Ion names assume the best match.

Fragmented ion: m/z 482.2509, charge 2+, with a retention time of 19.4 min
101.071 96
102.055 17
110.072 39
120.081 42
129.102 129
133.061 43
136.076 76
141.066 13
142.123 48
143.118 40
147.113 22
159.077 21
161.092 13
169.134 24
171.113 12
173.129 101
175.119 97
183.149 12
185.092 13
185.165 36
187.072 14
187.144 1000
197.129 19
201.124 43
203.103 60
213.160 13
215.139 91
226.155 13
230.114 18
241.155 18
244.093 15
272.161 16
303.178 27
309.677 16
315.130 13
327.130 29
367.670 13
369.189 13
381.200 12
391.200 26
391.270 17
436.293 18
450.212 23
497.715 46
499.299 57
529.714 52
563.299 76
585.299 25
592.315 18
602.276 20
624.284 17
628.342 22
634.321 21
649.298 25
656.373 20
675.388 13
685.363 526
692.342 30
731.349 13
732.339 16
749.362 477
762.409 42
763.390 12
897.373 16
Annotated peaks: immonium Q = 101.07; immonium E = 102.06; internal IG-CO = 143.12; internal GE-CO = 159.08; internal IG = 171.11; y1 = 175.12; internal GE = 187.07; a2 = 187.14; b2-H2O = 197.13; b2 = 215.14; b3 = 272.16; y2 = 303.18; y3 = 450.21; y4-CH4SO = 499.30; y4 = 563.30; y5-CH4SO = 628.34; y6-CH4SO = 685.36; y5 = 692.34; y6-H2O = 731.35; y6-NH3 = 732.34; y6 = 749.36
Peptide call: TIGELM(+15.99)QR (99%)
PTMs: oxidation on M6
Mass error: +1.8 ppm
Share of listed intensity explained: 68%
Species: Mycobacterium tuberculosis
Order not fixed by the main ion series: T1-I2

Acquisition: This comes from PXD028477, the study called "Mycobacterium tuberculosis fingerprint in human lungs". Species listed for the study: Homo sapiens and Mycobacterium tuberculosis H37Rv. Proof-of-concept study testing whether pulmonary tuberculosis can be diagnosed from exhaled breath condensate (EBC) by detecting Mycobacterium tuberculosis lipids, lipoarabinomannan and proteins. Label-free proteomics compared individual EBCs from smear-positive adult TB patients and culture- or smear-positive children with healthy adults, healthy children and adults with bacterial pneumonia, and followed some children during anti-TB treatment. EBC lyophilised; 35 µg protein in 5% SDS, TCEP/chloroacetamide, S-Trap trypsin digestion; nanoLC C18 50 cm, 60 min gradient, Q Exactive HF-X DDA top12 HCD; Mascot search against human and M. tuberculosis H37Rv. The sample: material: exhaled breath condensate; extract: total protein, trypsin digest. The protease used was trypsin. MS instrument: Q Exactive HF-X.